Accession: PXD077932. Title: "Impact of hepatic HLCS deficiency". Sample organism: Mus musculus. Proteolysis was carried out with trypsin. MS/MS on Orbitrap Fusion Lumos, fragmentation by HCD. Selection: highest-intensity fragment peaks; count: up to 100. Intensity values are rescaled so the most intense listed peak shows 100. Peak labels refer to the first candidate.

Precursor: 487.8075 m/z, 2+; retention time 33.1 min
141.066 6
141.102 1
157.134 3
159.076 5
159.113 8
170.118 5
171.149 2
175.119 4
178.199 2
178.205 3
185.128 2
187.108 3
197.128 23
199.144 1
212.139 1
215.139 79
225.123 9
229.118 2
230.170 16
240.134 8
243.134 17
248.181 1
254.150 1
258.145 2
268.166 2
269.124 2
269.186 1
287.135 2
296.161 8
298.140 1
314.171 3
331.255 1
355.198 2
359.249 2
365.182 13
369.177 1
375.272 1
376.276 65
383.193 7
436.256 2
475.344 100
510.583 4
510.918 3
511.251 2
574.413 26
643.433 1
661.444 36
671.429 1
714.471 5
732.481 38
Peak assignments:
y1 376.276
y2 475.344
y3 574.413
y4 661.444
y5 732.481
b2 243.134
b3 314.171
y1-17 359.249
y4-18 643.433
y5-18 714.471
b2-18 225.123
b3-18 296.161
b4-18 383.193
a2 215.139
int(AS-18) 141.066
int(IA-28) 157.134
int(AS) 159.076
int(SV-28) 159.113
int(VV-28) 171.149
int(IA) 185.128
int(SV) 187.108
int(VV) 199.144
int(ASV-18) 240.134
int(ASV) 258.145
intact tag 230.170
Sequence: EIASVVK(+229.16)
Assignment confidence: very strong
Modifications: a TMT 6/10/11-plex tag on K7 | Chemical formula: C41[13C]4H80N9[15N]O13 | Calculated monoisotopic mass: 973.6011 Da | Bond coverage: 5 of 6 | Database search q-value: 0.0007 | From protein: Aspartate aminotransferase, mitochondrial (Got2, P05202) | Location: 228-234 | Taxon: Mus musculus | Residues whose order the peaks leave open: E1-I2